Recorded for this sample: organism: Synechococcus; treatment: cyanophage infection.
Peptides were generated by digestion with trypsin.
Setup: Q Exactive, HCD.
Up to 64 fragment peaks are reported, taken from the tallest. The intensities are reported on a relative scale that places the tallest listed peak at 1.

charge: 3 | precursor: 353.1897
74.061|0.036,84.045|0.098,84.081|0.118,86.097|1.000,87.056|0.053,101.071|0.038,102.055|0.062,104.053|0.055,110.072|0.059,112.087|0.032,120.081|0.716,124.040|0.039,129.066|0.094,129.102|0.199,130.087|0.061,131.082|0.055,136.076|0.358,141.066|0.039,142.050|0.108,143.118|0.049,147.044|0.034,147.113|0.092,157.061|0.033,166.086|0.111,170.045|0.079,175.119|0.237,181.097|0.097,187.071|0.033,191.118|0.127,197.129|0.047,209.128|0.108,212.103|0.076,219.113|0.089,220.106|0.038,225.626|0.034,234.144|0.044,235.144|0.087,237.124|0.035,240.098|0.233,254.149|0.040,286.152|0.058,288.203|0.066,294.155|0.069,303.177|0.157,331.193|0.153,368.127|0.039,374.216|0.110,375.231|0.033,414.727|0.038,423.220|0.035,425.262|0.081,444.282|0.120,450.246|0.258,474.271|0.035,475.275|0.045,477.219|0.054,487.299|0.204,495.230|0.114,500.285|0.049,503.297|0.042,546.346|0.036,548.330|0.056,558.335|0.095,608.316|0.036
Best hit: [+57.0215]-VHGSGLFQR - 40% / VH[+57.0215]GSGLFQR - 15% / something unlisted - 45%
Positional isomers that this scan does not fully resolve.
Interpreted peaks (top candidate): immonium Q-NH3 84.05 | immonium L/I 86.10 | immonium Q 101.07 | immonium H 110.07 | immonium R-NH3 112.09 | immonium F 120.08 | a1 129.10 | y1 175.12 | y3++ 225.63 | y2-NH3 286.15 | b2 294.16 | y2 303.18 | y3 450.25 | b5-H2O 477.22 | b5 495.23 | b6 608.32